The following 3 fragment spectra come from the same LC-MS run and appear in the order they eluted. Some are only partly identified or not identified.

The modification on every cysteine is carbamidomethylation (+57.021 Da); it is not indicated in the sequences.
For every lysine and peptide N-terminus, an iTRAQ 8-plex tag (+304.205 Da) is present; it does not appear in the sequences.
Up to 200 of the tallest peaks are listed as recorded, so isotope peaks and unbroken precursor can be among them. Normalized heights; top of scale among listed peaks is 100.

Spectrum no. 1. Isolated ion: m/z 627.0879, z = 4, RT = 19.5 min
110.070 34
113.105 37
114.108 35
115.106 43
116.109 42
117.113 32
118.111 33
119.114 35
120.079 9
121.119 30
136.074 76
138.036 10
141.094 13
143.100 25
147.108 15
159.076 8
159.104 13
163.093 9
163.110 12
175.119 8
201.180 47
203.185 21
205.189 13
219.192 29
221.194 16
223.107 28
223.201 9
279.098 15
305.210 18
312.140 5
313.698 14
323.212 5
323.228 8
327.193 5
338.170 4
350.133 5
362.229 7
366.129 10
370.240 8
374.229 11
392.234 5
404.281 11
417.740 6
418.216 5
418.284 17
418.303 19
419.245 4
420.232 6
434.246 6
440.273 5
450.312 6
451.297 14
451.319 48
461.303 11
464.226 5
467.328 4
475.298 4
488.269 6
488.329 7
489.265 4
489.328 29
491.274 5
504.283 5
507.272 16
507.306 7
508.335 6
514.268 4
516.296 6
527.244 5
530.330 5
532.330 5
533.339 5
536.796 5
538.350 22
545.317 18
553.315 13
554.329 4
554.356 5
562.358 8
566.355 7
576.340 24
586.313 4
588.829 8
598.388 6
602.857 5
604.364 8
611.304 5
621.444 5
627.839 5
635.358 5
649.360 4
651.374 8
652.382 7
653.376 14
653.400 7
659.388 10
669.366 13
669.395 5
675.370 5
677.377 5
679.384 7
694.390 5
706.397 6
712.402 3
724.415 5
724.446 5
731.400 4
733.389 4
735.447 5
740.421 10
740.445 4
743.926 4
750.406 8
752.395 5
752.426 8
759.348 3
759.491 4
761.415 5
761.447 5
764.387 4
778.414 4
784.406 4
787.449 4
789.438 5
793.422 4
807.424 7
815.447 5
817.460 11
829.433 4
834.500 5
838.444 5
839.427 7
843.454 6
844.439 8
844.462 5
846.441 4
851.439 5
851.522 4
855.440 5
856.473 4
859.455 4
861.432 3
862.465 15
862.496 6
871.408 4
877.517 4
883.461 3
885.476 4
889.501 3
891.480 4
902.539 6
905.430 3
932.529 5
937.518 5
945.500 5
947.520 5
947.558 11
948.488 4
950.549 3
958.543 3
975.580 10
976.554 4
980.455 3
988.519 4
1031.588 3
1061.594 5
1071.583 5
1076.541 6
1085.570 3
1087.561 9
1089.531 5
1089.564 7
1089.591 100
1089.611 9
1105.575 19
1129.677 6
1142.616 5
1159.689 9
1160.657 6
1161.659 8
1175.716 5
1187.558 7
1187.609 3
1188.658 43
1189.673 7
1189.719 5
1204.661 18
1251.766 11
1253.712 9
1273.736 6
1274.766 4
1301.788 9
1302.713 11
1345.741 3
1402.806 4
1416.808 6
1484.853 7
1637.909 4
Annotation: y1 +K at 451.319; y2 +S at 538.350; y3 +D at 653.376; y3²⁺ at 327.193; y10²⁺ at 651.374; b3 +QFN at 694.390; y3-H2O at 635.358; y5-H2O at 862.496; y12-H2O²⁺ at 740.421; b4-H2O at 733.389; b7-H2O at 1087.561; b8-NH3 at 1187.609; tag reporter at 113.105; tag reporter at 114.108; tag reporter at 115.106; tag reporter at 116.109; tag reporter at 117.113; tag reporter at 118.111; tag reporter at 119.114; tag reporter at 121.119
Candidates:
#1 QFNGEQPVPGAPVNLDSK [fairly confident]
Share of listed intensity explained: 21% | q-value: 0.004 | Precursor neutral mass: 2504.322 Da

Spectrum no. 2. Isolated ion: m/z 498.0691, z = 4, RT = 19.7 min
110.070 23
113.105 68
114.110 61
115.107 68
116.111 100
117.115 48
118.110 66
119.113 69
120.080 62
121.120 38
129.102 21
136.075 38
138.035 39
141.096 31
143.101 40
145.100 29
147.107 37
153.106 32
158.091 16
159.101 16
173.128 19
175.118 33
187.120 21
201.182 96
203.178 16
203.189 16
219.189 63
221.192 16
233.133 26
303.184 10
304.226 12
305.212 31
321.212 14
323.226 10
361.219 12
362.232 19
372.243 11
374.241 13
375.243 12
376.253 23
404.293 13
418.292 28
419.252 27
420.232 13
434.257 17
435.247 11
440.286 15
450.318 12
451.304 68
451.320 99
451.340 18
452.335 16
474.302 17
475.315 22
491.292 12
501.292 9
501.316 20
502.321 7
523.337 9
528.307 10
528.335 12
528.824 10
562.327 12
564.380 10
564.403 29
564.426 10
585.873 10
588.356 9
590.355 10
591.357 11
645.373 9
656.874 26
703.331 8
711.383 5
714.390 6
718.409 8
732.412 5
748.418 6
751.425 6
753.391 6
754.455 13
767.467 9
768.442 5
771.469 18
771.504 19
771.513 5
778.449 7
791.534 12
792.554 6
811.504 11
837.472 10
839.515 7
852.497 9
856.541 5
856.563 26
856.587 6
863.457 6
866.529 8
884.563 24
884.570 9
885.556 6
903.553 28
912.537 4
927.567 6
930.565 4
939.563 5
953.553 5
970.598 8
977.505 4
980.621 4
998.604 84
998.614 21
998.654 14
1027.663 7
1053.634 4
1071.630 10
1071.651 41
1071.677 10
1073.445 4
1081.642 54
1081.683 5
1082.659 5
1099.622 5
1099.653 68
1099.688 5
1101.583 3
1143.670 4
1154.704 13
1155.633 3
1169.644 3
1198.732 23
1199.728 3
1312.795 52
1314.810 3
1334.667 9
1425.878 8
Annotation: y1 +K at 451.320; y2 +L at 564.403; y4 +NL at 791.534; b1 +G at 362.232; b5 at 771.469; b6 +L at 884.563; b7 +N at 998.604; b8 +T at 1099.653; b9 +V at 1198.732; b10²⁺ +N at 656.874; b2-NH3 at 501.316; b5-NH3 at 754.455; b7-NH3²⁺ at 491.292; b8-H2O at 1081.642; b9-NH3²⁺ at 591.357; a6 at 856.563; a8 at 1071.651; internal VNLL at 440.286; tag ion at 305.212; tag reporter at 113.105; tag reporter at 114.110; tag reporter at 115.107; tag reporter at 116.111; tag reporter at 117.115; tag reporter at 118.110; tag reporter at 119.113; tag reporter at 121.120; b2-NH3 isotope at 502.321; b9 isotope at 1199.728
Candidates:
#1 GRPVGLNTVNLLK [fairly confident]
Share of listed intensity explained: 41% | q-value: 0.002 | Precursor neutral mass: 1988.247 Da

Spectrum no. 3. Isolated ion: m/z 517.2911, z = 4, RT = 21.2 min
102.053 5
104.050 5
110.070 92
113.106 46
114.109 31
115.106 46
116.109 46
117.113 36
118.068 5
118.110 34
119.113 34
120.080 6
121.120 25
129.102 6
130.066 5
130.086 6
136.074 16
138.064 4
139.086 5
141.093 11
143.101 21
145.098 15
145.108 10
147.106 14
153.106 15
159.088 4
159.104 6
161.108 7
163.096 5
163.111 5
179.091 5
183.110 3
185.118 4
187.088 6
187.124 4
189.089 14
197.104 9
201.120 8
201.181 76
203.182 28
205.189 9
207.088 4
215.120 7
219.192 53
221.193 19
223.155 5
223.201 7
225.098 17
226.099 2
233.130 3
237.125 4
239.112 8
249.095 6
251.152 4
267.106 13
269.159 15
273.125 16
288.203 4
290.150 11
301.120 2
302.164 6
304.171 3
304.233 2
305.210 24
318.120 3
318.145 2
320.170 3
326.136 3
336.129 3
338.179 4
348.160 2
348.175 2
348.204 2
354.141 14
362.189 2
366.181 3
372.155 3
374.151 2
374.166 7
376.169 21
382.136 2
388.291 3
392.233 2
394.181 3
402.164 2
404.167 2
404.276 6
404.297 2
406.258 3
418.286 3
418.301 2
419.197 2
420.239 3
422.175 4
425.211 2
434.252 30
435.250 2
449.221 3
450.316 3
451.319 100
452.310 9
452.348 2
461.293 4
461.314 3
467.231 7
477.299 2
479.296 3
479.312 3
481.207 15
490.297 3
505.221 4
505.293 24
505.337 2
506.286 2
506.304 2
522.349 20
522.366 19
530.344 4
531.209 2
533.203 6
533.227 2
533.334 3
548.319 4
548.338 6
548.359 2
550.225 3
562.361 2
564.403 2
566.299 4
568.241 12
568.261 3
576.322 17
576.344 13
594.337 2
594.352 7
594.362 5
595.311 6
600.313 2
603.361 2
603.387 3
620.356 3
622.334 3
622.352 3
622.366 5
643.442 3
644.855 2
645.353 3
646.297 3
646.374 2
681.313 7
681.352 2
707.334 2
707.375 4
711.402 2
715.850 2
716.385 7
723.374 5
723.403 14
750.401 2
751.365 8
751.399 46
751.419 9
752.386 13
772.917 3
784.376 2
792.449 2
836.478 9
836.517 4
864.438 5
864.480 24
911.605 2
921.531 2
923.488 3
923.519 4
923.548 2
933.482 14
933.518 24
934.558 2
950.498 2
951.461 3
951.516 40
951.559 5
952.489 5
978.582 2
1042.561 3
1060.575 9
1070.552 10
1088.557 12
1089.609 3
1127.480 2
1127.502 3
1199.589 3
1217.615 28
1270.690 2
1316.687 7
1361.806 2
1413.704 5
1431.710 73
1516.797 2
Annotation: no ion series assigned
Candidates: no confident match
Precursor neutral mass: 2065.135 Da

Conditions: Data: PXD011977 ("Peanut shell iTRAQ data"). Species of origin: Arachis hypogaea. The sample: run type: fraction series; material: shell; extract: high-pH reversed-phase peptide fraction; itraq channels: mixed treatment conditions. Proteolytic enzyme: trypsin. Spectra were acquired on TripleTOF 5600.